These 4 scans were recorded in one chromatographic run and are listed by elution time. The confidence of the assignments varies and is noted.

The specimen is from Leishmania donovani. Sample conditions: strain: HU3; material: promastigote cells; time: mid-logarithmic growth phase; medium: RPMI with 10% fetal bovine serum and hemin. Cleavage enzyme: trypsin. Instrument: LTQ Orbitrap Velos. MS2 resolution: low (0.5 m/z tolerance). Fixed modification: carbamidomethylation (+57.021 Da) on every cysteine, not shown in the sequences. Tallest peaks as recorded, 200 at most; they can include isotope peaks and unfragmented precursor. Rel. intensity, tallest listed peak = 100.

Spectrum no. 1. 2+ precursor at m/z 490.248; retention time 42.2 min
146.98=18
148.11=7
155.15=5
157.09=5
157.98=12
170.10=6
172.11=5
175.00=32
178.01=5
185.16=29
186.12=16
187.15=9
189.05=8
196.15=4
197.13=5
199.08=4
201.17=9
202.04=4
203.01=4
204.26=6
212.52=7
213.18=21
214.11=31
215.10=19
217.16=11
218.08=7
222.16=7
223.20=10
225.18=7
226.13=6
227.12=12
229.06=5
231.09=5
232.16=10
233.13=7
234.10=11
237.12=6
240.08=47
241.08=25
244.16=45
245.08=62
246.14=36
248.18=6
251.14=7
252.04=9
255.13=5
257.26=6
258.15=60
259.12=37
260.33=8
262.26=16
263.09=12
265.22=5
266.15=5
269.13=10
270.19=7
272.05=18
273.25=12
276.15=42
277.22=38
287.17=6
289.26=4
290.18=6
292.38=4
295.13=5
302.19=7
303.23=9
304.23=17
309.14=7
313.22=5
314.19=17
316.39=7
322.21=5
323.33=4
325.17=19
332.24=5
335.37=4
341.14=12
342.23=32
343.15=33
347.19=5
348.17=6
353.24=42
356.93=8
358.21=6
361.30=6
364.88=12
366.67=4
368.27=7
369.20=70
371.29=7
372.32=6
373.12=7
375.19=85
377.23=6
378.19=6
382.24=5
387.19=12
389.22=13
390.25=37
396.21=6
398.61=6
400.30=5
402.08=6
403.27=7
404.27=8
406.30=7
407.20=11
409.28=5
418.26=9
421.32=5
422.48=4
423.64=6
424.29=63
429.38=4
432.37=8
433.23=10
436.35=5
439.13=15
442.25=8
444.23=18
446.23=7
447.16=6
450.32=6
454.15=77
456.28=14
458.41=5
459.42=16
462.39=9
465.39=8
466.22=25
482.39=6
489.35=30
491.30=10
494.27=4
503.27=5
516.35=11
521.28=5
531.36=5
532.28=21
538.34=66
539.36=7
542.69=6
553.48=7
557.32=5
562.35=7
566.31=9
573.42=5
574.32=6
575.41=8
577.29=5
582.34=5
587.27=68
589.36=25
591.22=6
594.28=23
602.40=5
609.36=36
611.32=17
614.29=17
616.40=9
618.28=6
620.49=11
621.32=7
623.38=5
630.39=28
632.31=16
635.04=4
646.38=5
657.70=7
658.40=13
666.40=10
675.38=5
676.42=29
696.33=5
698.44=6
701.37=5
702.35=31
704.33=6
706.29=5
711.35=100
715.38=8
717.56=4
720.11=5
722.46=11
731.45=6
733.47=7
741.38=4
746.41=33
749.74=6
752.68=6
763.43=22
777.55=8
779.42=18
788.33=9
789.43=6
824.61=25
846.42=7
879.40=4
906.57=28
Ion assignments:
240.08	b2-18
258.15	b2
304.23	y2
343.15	a3
353.24	b3-18
371.29	b3
375.19	y3
424.29	b4-18
442.25	b4
538.34	y4
539.36	y4 iso1
609.36	y5
658.40	b6-18
676.42	b6
722.46	y6
ID: EQIAYAER
Posterior probability: 0.95
PTMs: none; Molecular formula: C42H66N12O15

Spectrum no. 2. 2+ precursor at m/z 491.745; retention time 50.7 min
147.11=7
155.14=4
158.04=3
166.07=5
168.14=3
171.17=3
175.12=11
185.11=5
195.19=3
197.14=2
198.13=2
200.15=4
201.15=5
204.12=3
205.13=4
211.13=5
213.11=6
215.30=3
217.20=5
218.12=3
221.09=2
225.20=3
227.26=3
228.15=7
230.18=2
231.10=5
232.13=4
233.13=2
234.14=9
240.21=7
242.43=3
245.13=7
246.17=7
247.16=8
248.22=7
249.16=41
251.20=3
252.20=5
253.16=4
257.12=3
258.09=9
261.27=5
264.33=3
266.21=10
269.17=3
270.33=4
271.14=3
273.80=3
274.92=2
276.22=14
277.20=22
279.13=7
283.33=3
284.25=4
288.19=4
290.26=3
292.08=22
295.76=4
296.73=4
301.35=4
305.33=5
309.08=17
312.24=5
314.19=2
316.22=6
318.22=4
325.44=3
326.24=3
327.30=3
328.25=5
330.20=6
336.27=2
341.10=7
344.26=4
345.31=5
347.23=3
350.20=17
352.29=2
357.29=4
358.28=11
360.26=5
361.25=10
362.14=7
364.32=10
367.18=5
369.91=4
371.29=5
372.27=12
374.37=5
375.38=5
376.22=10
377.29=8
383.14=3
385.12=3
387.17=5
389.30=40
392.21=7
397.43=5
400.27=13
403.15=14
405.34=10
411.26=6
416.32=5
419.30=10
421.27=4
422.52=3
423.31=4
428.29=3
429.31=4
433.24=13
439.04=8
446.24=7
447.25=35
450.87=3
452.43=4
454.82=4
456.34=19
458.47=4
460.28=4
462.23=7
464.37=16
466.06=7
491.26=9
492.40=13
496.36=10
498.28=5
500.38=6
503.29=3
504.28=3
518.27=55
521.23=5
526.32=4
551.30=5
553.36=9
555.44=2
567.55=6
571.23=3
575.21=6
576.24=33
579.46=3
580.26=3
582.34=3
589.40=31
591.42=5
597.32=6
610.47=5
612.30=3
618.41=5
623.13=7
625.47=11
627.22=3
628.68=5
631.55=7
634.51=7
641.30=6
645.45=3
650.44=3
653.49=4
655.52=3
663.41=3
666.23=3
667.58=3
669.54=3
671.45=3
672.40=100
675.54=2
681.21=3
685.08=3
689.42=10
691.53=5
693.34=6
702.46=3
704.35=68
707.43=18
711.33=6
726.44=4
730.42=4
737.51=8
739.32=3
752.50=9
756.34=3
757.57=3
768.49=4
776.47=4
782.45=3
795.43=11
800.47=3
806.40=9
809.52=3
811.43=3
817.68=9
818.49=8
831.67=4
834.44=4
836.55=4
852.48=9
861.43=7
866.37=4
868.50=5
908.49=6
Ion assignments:
213.11	b2-18
231.10	b2
276.22	y2
372.27	y3-17
376.22	b3-18
389.30	y3
447.25	b4-18
518.27	y4
576.24	b5-18
589.40	y5
689.42	b6-18
707.43	b6
752.50	y6
ID: ETYAELEK
Posterior probability: 0.95
PTMs: none; Molecular formula: C43H67N9O17; Source protein: Hypothetical_protein_conserved (CGC20_22840, A0A3Q8IKU7)

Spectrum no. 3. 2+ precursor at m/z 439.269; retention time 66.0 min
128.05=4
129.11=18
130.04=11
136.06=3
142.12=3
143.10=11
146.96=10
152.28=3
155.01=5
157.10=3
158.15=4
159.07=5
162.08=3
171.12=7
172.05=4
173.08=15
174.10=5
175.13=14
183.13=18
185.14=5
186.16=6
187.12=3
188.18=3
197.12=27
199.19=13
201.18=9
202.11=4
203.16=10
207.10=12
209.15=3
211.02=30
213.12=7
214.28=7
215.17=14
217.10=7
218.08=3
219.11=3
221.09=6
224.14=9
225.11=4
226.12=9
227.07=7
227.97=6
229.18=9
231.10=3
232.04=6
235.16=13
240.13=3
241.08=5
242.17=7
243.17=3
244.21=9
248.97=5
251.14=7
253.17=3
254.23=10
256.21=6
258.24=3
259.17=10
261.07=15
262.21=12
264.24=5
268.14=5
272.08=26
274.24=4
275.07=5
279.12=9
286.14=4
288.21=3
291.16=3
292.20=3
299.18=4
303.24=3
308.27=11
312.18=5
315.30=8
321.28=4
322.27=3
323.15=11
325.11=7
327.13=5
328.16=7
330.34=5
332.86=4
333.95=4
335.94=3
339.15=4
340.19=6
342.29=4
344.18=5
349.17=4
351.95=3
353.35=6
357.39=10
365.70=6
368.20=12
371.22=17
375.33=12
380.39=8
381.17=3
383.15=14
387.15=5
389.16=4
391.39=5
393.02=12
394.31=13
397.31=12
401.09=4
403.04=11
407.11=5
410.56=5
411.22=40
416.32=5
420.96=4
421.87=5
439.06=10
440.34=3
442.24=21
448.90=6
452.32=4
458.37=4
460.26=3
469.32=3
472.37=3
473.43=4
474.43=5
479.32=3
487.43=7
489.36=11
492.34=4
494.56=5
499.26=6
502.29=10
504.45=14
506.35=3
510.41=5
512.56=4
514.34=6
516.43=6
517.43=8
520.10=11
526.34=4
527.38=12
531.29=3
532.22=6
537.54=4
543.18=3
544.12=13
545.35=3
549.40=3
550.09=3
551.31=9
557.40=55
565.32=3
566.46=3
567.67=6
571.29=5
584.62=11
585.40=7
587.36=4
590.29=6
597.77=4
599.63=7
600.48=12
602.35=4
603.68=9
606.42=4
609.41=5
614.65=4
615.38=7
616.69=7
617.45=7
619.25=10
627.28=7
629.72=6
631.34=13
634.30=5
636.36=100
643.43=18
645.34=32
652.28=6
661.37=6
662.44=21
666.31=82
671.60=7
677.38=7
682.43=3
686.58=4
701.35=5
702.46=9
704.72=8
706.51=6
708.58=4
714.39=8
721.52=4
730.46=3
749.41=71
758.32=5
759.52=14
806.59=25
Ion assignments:
175.13	y1
224.14	b2-18
242.17	b2
371.22	b3-18
375.33	y3
489.36	y4
636.36	y5
749.41	y6
ID: KLFNLSR
Posterior probability: 0.95
PTMs: none; Molecular formula: C40H68N12O10

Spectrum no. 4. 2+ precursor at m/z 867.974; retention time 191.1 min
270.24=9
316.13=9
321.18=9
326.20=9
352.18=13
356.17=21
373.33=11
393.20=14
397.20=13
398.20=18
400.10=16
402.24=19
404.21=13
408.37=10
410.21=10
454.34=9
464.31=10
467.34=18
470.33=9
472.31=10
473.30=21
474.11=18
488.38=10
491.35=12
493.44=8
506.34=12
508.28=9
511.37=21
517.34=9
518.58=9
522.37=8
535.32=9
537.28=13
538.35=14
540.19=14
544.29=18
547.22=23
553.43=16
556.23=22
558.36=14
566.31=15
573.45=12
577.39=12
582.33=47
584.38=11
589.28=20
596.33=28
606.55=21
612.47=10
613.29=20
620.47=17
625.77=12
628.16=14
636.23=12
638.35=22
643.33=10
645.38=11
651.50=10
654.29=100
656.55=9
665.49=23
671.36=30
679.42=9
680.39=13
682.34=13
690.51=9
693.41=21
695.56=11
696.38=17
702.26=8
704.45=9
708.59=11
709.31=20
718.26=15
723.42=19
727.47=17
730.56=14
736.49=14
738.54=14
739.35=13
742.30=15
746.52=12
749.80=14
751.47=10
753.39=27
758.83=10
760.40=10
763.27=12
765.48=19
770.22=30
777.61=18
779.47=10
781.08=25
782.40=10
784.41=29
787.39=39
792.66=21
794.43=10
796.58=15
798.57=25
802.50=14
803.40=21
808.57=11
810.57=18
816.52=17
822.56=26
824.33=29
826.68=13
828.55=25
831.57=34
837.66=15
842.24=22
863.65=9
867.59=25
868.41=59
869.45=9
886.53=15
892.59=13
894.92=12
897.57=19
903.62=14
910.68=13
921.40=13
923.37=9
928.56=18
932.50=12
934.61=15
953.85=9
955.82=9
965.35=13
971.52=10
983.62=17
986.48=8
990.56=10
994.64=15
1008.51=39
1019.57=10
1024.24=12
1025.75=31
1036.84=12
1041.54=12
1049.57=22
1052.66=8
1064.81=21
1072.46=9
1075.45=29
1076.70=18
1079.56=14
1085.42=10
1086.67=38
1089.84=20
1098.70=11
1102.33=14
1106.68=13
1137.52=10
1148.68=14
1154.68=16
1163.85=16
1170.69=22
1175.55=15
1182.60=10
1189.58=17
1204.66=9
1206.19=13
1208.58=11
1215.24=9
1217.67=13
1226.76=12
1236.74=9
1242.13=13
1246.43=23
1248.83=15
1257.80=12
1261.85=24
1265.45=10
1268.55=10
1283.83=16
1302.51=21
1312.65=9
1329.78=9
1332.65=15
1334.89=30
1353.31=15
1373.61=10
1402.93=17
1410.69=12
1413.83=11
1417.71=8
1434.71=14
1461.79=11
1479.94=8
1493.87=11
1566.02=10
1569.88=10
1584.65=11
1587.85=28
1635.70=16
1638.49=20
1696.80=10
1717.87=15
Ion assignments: nothing assigned
ID: unidentified